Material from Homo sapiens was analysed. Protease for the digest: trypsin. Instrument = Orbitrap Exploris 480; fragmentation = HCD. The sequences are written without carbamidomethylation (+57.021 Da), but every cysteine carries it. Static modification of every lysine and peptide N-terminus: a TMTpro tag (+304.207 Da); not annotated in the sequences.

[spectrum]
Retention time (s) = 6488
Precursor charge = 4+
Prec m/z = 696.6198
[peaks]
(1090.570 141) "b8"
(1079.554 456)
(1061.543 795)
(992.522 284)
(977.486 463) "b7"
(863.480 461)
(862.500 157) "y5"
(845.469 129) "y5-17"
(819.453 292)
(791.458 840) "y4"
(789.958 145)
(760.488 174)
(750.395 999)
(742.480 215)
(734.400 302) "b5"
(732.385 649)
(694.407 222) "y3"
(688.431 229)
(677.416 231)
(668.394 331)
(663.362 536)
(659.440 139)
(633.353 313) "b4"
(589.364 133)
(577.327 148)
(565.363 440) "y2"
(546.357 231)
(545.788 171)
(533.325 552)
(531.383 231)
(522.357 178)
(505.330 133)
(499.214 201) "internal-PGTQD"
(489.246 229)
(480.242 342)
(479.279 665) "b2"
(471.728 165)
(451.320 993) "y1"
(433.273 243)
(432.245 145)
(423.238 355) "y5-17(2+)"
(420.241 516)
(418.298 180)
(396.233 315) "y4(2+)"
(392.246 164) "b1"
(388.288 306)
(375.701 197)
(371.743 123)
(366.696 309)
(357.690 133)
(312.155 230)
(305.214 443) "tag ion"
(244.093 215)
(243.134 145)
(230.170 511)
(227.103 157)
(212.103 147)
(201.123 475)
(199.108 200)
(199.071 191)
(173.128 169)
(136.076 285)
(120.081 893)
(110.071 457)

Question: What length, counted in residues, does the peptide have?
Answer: The peptide is 21 residues long.

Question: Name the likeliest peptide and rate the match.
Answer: SSPGTQDLLGIQTGMMAPENK (99%)